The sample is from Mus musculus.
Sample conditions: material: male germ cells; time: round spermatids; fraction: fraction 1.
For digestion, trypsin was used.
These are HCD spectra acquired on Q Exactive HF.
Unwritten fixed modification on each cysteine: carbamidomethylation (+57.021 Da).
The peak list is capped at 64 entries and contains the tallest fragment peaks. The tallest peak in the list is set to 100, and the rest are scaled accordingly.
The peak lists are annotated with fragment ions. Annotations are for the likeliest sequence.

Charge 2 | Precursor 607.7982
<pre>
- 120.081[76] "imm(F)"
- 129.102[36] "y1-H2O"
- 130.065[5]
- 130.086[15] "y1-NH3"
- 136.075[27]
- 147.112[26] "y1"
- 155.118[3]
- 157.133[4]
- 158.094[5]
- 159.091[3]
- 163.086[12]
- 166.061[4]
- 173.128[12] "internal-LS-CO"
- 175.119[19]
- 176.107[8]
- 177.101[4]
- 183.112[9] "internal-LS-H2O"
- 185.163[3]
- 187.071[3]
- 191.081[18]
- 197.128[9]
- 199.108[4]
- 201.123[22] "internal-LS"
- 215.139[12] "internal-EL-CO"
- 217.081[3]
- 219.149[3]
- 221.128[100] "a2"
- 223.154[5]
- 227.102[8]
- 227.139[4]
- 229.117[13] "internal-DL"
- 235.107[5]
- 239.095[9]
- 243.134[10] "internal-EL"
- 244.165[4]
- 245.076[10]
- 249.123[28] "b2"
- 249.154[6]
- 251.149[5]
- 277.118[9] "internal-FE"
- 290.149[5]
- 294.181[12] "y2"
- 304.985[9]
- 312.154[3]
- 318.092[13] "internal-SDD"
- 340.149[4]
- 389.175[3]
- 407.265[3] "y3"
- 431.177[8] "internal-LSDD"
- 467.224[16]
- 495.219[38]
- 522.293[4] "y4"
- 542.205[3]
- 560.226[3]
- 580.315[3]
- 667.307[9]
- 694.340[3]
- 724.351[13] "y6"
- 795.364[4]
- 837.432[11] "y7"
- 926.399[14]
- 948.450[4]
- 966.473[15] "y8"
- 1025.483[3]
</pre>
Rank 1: TFELSDDLFK
ID confidence: secure, 99%
Theoretical neutral mass: 1213.5867 Da
Mass error: -4.0 ppm
Share of listed intensity explained: 59%
Bond coverage: 7 of 9
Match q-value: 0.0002
From protein: Leucine-rich repeat and guanylate kinase domain-containing protein (Lrguk, Q9D5S7)
Protein positions: 711-720
Measured neutral mass: 1213.582 Da